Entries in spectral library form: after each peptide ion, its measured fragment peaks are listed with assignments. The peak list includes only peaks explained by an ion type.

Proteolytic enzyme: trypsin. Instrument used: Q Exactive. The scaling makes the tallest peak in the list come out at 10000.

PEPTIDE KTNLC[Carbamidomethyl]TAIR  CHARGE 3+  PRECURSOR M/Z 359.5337
84.082 = 3255 <imm. K-NH3>
86.097 = 10000 <imm. L/I>
133.044 = 1785 <imm. C(cam)>
175.120 = 2110 <y1>
230.151 = 410 <b2>
288.204 = 1078 <y2>
327.168 = 733 <b3-NH3>
344.195 = 772 <b3>
457.281 = 629 <b4>
460.290 = 1931 <y4>
715.390 = 571 <y6-H2O>
Certainty: 0.99

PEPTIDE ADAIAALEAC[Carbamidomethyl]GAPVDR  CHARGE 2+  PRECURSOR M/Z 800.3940
157.134 = 916 <internal AI-CO>
175.120 = 6088 <y1>
185.129 = 858 <internal AI>
187.072 = 562 <b2>
256.166 = 873 <internal AIA>
258.110 = 8957 <b3>
290.147 = 557 <y2>
325.187 = 1115 <internal GAPV>
327.202 = 1025 <internal AIAA>
343.200 = 2374 <a4>
371.195 = 3431 <b4>
414.237 = 765 <a5>
424.219 = 893 <b5-H2O>
442.231 = 2524 <b5>
469.240 = 1034 <y4-NH3>
486.270 = 8517 <y4>
513.269 = 5077 <b6>
557.308 = 715 <y5>
614.329 = 4462 <y6>
774.356 = 5546 <y7>
845.396 = 7086 <y8>
974.439 = 10000 <y9>
1087.524 = 8639 <y10>
1158.564 = 8737 <y11>
1229.601 = 8117 <y12>
Certainty: 0.99

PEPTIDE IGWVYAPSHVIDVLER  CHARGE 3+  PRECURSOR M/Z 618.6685
136.076 = 1962 <imm. Y>
143.118 = 1763 <a2>
159.092 = 9805 <imm. W>
171.113 = 1328 <b2>
175.119 = 3025 <y1>
235.144 = 849 <internal VY-CO>
244.109 = 2957 <internal GW>
263.140 = 1149 <internal VY>
286.155 = 863 <y2-H2O>
343.178 = 1300 <internal GWV>
357.192 = 2549 <b3>
421.220 = 856 <internal PSHV>
490.781 = 3674 <y8 2+>
516.315 = 1730 <y4>
534.303 = 1365 <y9 2+>
582.824 = 10000 <y10 2+>
631.343 = 1536 <y5>
699.874 = 3875 <y12 2+>
744.427 = 3967 <y6>
749.411 = 3159 <y13 2+>
843.494 = 3096 <y7>
870.960 = 1305 <y15 2+>
1067.589 = 1176 <y9>
1164.638 = 5137 <y10>
1235.685 = 1279 <y11>
1398.750 = 1040 <y12>
Certainty: 0.99

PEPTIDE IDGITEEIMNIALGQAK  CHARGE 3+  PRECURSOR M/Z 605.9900
129.103 = 1807 <y1-H2O>
143.119 = 1155 <internal GI-CO>
147.113 = 778 <y1>
157.135 = 827 <internal IA-CO>
171.113 = 415 <internal GI>
185.129 = 869 <internal IA>
186.088 = 643 <internal GQ>
200.140 = 1378 <y2-H2O>
201.124 = 1116 <a2>
218.151 = 1187 <y2>
228.135 = 479 <internal NI>
229.119 = 1364 <b2>
231.099 = 1096 <internal TE>
246.092 = 1372 <internal MN>
257.124 = 378 <internal GQA>
259.094 = 236 <internal EE>
286.141 = 1929 <b3>
299.172 = 1030 <internal NIA>
329.183 = 395 <y3-NH3>
346.210 = 391 <y3>
359.177 = 649 <internal IMN>
360.141 = 1449 <internal TEE>
370.211 = 707 <internal ALGQ>
371.232 = 768 <a4>
399.227 = 549 <b4>
403.232 = 4636 <y4>
473.228 = 651 <internal ITEE>
482.264 = 478 <b5-H2O>
516.316 = 4939 <y5>
587.354 = 10000 <y6>
611.307 = 465 <b6-H2O>
629.317 = 568 <b6>
700.440 = 1770 <y7>
730.366 = 607 <a7>
740.347 = 1392 <b7-H2O>
758.361 = 2810 <b7>
797.454 = 591 <y8-NH3>
814.482 = 3254 <y8>
853.432 = 552 <b8-H2O>
871.448 = 2137 <b8>
928.499 = 552 <y9-NH3>
945.522 = 1700 <y9>
1002.489 = 660 <b9>
1058.610 = 232 <y10>
1116.536 = 637 <b10>
Certainty: 0.99